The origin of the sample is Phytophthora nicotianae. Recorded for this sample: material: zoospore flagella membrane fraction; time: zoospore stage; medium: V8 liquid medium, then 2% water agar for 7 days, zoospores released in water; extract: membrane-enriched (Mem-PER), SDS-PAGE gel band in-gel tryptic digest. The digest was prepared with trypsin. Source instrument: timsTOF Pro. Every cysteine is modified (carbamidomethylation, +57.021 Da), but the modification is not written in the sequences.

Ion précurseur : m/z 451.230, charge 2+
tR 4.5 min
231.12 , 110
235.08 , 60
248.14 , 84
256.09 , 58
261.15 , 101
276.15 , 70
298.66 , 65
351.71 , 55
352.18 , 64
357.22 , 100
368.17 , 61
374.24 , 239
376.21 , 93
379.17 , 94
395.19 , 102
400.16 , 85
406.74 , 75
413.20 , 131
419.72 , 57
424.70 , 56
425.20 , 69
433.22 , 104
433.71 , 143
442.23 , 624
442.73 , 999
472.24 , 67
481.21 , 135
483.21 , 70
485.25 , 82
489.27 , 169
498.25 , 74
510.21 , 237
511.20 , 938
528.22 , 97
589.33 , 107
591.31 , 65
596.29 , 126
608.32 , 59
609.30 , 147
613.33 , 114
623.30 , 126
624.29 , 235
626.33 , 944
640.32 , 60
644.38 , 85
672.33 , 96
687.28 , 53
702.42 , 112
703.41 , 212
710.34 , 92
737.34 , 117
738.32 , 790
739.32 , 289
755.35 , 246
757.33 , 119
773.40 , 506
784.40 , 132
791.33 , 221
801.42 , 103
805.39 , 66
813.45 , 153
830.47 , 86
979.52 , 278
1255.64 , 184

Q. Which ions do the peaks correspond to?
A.
- 248.14: a2+
- 261.15: y2+
- 357.22: y3-NH3+
- 374.24: y3+
- 400.16: internal FHD
- 413.20: b3+
- 442.23: p-H2O++
- 472.24: y4-NH3+
- 489.27: y4+
- 510.21: b4-H2O+
- 511.20: b4-NH3+
- 528.22: b4+
- 608.32: y5-H2O+
- 609.30: y5-NH3+
- 623.30: b5-H2O+
- 626.33: y5+
- 737.34: b6-H2O+
- 738.32: b6-NH3+
- 755.35: b6+
- 773.40: y6+

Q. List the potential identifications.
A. {"QFHDLNK": "99%"}

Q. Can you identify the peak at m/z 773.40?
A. Identity of m/z 773.40: y6+ - the last 6 residues (FHDLNK), charge 1+.